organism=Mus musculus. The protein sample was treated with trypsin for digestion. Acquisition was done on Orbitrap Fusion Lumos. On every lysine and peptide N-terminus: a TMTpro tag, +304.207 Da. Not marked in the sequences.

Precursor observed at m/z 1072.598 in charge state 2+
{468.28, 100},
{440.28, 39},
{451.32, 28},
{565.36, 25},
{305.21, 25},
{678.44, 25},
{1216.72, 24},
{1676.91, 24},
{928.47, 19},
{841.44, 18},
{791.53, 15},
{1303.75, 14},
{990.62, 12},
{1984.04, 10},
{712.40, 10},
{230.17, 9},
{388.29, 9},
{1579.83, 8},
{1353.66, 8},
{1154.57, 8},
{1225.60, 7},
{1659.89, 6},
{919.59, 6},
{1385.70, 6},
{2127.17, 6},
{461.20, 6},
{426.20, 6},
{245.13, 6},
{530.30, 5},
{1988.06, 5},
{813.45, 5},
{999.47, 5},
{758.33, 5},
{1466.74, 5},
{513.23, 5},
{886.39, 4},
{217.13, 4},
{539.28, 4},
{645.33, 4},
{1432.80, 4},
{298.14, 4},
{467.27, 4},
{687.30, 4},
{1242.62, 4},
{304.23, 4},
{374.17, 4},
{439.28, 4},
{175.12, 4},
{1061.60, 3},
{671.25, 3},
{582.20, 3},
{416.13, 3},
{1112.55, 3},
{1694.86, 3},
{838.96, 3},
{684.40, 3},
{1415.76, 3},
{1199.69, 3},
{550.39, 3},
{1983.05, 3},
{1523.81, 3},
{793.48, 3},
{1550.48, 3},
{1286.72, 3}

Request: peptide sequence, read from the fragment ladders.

The precursor, m/z 1072.598 with charge state 2+, has neutral mass 2143.181 Da.

y ions, from the C-terminus, starting at water plus a proton (19.018):
y1 451.32: +432.30 = K(+304.21)
y2 565.36: +114.04 = N
y3 678.44: +113.08 = L/I
y4 791.53: +113.09 = L/I
y5 919.59: +128.06 = Q
y6 990.62: +71.03 = A
y8 1216.72: +226.10 = maybe E + P; order not shown
y9 1303.75: +87.03 = S
y10 1432.80: +129.05 = E
y12 1676.91: +244.11 = maybe F + P, or L/I + M; order not shown
Last y ion to MH+: 467.28 = Y with the terminal +304.21

Beginning at a proton (1.007), read the b ions from the N-terminus:
b1 468.28: +467.27 = Y with the terminal +304.21
b3 712.40: +244.12 = maybe F + P, or L/I + M; order not shown
b4 841.44: +129.04 = E
b5 928.47: +87.03 = S
b7 1154.57: +226.10 = maybe E + P; order not shown
b8 1225.60: +71.03 = A
b9 1353.66: +128.06 = Q
b10 1466.74: +113.08 = L/I
b11 1579.83: +113.09 = L/I
What remains between the final b ion and the whole peptide (MH+, less water)? 546.35 = maybe K(+304.21) + N; order not shown

Together the steps give Y{244.12}ES{226.10}AQLLNK, with each open stretch written as its mass. Any L could be I.

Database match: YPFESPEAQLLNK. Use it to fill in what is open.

- PF: calculated 244.121, observed 244.12
- PE: calculated 226.095, observed 226.10
Calculated mass 2143.181 Da; observed 2143.181 Da.

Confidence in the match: 99%
Labelled peaks:
int(PF-CO): 217.13
int(PF): 245.13
int(PEA): 298.14
intact tag: 305.21
int(PFE): 374.17
int(PEAQ): 426.20
a1: 440.28
y1: 451.32
int(PFES): 461.20
b1: 468.28
int(PEAQL): 539.28
y2: 565.36
y3: 678.44
a3: 684.40
int(PFESPE): 687.30
b3: 712.40
y4: 791.53
a4: 813.45
y12++: 838.96
b4: 841.44
y5: 919.59
b5: 928.47
y6: 990.62
b7: 1154.57
y8-NH3: 1199.69
y8: 1216.72
b8: 1225.60
y9-NH3: 1286.72
y9: 1303.75
b9: 1353.66
y10-NH3: 1415.76
y10: 1432.80
b10: 1466.74
b11: 1579.83
y12-NH3: 1659.89
y12: 1676.91